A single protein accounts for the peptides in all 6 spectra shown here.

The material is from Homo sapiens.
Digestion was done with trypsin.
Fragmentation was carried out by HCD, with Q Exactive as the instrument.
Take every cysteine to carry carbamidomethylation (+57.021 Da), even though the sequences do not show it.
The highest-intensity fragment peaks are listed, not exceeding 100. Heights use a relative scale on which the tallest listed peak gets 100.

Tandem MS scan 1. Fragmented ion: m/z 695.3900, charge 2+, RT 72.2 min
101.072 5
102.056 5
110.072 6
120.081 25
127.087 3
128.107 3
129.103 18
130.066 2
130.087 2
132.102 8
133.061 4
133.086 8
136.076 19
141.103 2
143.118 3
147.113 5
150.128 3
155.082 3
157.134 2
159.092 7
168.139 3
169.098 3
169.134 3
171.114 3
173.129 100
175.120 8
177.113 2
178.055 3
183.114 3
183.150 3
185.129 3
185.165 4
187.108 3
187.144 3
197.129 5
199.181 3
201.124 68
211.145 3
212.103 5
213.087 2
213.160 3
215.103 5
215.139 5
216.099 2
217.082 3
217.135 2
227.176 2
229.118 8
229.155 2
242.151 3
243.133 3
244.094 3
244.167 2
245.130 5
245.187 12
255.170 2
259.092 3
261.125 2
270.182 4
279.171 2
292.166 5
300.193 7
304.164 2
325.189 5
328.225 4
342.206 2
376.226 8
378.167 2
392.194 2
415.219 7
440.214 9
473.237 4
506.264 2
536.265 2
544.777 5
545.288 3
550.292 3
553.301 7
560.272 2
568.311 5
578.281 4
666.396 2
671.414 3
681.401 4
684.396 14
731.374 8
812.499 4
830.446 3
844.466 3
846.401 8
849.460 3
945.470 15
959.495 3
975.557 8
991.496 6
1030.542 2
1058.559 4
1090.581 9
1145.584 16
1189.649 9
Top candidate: SIVDYKPNLDLL (99%)
Peaks accounted for: 173.13 = a2; 201.12 = b2; 136.08 = immonium Y; 1145.58 = b10; 684.40 = y6; 245.19 = y2; 1090.58 = y9; 1189.65 = y10; 440.21 = int. PNLD; 975.56 = y8; 229.12 = int. LD; 132.10 = y1; 553.30 = int. PNLDL; 415.22 = b4; 300.19 = b3; 215.10 = int. VD; 212.10 = int. PN; 325.19 = int. PNL; 292.17 = int. YK; 578.28 = b5; 185.17 = int. IV-CO; 187.11 = int. VD-CO; 550.29 = a5; 183.11 = b2-H2O; 213.16 = int. IV; 506.26 = int. VDYK; 378.17 = int. VDY; 560.27 = b5-H2O; 342.21 = y3-H2O; 227.18 = y2-H2O

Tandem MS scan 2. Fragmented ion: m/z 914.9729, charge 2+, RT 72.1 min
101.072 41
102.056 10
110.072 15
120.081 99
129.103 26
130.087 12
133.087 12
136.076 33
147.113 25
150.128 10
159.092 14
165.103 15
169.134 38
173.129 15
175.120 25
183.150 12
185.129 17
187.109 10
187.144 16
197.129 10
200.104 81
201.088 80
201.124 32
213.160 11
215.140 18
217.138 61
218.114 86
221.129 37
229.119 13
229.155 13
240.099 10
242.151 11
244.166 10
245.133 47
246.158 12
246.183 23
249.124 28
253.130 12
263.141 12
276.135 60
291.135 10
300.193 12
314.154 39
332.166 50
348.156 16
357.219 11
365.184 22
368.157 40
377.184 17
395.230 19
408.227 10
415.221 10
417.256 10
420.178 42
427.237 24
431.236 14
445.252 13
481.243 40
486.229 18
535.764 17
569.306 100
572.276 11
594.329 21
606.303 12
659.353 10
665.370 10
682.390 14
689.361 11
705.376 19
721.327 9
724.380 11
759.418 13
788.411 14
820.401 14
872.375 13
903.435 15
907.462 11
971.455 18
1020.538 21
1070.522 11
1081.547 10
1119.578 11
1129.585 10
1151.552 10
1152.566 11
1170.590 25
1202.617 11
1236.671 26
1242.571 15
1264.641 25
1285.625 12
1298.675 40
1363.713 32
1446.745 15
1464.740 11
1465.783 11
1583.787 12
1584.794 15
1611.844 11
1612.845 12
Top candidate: IMSLVDPNHSGLVTFQA (99%)
Peaks accounted for: 120.08 = immonium F; 218.11 = y2; 200.10 = y2-H2O; 201.09 = y2-NH3; 217.14 = a2; 332.17 = b3; 245.13 = b2; 101.07 = immonium Q; 314.15 = b3-H2O; 1363.71 = b13; 1264.64 = b12; 1170.59 = y11; 427.24 = b4-H2O; 365.18 = y3; 377.18 = int. TFQ; 348.16 = y3-NH3; 110.07 = immonium H; 1584.79 = y15; 1446.75 = b14-H2O; 431.24 = int. MSLV; 445.25 = b4; 1285.63 = y12; 606.30 = int. PNHSGL; 300.19 = int. SLV; 1612.85 = b15 isotope; 1464.74 = b14; 1152.57 = y11-H2O; 724.38 = b14-NH3++; 1611.84 = b15; 659.35 = b6; 417.26 = a4; 1151.55 = b11; 415.22 = int. SLVD

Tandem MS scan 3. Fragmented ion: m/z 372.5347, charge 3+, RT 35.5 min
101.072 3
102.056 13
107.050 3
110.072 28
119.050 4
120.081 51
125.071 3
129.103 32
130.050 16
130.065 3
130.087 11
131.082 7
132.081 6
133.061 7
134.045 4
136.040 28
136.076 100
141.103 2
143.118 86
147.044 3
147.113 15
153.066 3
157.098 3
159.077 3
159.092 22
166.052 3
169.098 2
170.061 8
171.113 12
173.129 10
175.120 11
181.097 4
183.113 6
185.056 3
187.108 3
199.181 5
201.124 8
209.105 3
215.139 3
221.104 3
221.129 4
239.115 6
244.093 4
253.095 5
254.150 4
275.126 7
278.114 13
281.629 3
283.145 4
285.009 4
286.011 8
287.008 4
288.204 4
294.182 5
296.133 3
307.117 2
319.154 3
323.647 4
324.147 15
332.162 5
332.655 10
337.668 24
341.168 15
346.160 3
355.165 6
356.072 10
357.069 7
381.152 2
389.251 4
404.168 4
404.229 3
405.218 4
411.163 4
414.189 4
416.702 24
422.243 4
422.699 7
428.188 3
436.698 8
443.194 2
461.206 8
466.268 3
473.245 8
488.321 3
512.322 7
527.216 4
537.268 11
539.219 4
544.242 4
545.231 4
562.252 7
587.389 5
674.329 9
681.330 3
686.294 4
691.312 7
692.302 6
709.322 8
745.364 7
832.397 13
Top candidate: GLISAHDQFK (99%)
Peaks accounted for: 143.12 = a2; 120.08 = immonium F; 129.10 = y1-H2O; 110.07 = immonium H; 416.70 = y7++; 337.67 = y5++; 147.11 = y1; 832.40 = y7; 171.11 = b2; 130.09 = y1-NH3; 537.27 = y4; 674.33 = y5; 473.25 = y8++; 745.36 = y6; 294.18 = y2; 411.16 = int. SAHD; 422.24 = y3; 405.22 = y3-NH3; 404.23 = y3-H2O; 101.07 = immonium Q; 381.15 = int. HDQ

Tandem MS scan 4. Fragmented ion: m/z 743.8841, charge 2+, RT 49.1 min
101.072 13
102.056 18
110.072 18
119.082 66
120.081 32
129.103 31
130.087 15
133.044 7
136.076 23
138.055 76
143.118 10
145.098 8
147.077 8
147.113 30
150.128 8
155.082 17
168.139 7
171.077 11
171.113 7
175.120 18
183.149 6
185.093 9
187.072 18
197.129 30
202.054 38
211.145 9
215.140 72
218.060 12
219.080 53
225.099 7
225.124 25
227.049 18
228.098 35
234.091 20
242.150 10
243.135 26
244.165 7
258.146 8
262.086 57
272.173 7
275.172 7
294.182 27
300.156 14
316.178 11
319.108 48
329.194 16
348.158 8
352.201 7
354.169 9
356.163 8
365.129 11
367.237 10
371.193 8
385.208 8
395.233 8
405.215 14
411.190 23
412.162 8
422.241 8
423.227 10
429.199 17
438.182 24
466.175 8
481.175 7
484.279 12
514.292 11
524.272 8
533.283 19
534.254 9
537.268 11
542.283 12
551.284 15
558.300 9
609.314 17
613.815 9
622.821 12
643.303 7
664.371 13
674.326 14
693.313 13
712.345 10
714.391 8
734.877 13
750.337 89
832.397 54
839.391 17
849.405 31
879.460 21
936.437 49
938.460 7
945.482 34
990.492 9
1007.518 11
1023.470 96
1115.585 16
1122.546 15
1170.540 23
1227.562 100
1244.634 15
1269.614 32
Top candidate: EIEGLISAHDQFK (99%)
Peaks accounted for: 215.14 = a2; 832.40 = y7; 945.48 = y8; 120.08 = immonium F; 129.10 = y1-H2O; 147.11 = y1; 294.18 = y2; 243.14 = b2; 225.12 = b2-H2O; 411.19 = b4-H2O; 102.06 = a1; 110.07 = immonium H; 429.20 = b4; 1115.59 = y10; 1244.63 = y11; 130.09 = y1-NH3; 405.22 = y3-NH3; 674.33 = y5; 300.16 = int. IEG; 101.07 = immonium Q; 734.88 = prec-H2O++; 542.28 = b5; 622.82 = y11++; 537.27 = y4; 514.29 = a5; 354.17 = b3-H2O; 558.30 = y10++; 613.82 = y11-H2O++; 422.24 = y3; 524.27 = b5-H2O

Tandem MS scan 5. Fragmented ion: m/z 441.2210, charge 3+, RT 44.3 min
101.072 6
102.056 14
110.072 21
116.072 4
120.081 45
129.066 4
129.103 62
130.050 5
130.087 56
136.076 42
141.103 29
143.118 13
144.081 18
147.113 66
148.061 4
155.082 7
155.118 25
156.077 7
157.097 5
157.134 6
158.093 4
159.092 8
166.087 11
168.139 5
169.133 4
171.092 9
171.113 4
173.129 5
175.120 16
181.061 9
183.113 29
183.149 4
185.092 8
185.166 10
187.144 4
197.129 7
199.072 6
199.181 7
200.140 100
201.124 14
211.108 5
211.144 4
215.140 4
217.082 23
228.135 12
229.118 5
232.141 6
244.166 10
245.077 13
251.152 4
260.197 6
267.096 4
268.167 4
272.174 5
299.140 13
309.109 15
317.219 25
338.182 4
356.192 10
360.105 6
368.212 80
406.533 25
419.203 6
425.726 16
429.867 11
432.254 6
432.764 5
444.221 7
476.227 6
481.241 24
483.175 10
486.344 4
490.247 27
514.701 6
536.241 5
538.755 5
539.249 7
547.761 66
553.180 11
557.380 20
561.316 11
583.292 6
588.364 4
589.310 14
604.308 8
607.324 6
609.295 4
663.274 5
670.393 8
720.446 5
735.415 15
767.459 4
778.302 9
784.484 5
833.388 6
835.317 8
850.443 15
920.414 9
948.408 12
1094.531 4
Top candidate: NIDEDFRDGLK (99%)
Peaks accounted for: 200.14 = a2; 368.21 = y6++; 547.76 = y9++; 147.11 = y1; 129.10 = y1-H2O; 130.09 = y1-NH3; 120.08 = immonium F; 490.25 = y8++; 317.22 = y3; 481.24 = y8-H2O++; 217.08 = int. DE-CO; 425.73 = y7++; 735.42 = y6; 850.44 = y7; 102.06 = immonium E; 201.12 = int. ID-CO; 245.08 = int. DE; 143.12 = int. GL-CO; 228.14 = b2; 604.31 = y10++; 539.25 = y9-NH3++; 260.20 = y2; 419.20 = int. DFR; 476.23 = int. FRDG; 360.11 = int. DED; 538.76 = y9-H2O++; 211.11 = b2-NH3; 229.12 = int. ID; 171.11 = int. GL

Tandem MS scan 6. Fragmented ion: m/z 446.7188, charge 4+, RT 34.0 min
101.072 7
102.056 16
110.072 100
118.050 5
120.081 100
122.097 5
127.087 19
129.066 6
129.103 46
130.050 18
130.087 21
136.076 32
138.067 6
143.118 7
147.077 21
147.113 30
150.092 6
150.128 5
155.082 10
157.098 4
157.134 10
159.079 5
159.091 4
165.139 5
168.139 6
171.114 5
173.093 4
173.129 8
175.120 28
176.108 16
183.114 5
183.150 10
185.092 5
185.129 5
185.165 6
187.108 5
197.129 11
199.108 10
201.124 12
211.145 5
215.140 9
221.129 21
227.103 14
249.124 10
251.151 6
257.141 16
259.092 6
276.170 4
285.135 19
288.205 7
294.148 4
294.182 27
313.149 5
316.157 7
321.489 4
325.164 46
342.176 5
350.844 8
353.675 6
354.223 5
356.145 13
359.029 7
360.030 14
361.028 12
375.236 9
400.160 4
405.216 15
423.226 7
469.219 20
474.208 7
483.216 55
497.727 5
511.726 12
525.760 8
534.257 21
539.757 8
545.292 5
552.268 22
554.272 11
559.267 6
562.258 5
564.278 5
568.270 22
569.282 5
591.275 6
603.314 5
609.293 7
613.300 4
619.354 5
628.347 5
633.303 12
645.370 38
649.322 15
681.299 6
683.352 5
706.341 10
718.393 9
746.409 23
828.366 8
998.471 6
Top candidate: HFDKDHGGALGPEEFK (99%)
Peaks accounted for: 110.07 = immonium H; 120.08 = immonium F; 483.22 = b9++; 325.16 = y5++; 129.10 = y1-H2O; 147.11 = y1; 294.18 = y2; 552.27 = y4; 568.27 = b11++; 130.09 = y1-NH3; 534.26 = y4-H2O; 285.14 = b2; 127.09 = int. GP-CO; 257.14 = a2; 102.06 = immonium E; 405.22 = y3-H2O; 649.32 = y5; 227.10 = int. PE; 356.15 = int. PEE; 155.08 = int. GP; 706.34 = y6; 199.11 = int. PE-CO; 157.13 = int. AL-CO; 539.76 = b10++; 316.16 = y5-H2O++; 101.07 = int. GA-CO; 474.21 = b9-H2O++; 423.23 = y3; 143.12 = int. LG-CO; 129.07 = int. GA; 259.09 = int. EE; 353.68 = y6++; 559.27 = b11-H2O++; 185.13 = int. AL; 171.11 = int. LG; 276.17 = y2-H2O; 400.16 = b3

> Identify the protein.
Alpha-actinin-4 (ACTN4, O43707).

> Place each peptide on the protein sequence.
NIDEDFRDGLK (73-83), EIEGLISAHDQFK (562-574), GLISAHDQFK (565-574), SIVDYKPNLDLL (696-707), HFDKDHGGALGPEEFK (776-791), IMSLVDPNHSGLVTFQA (814-830).

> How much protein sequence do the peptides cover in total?
69 of its 911 residues (8%).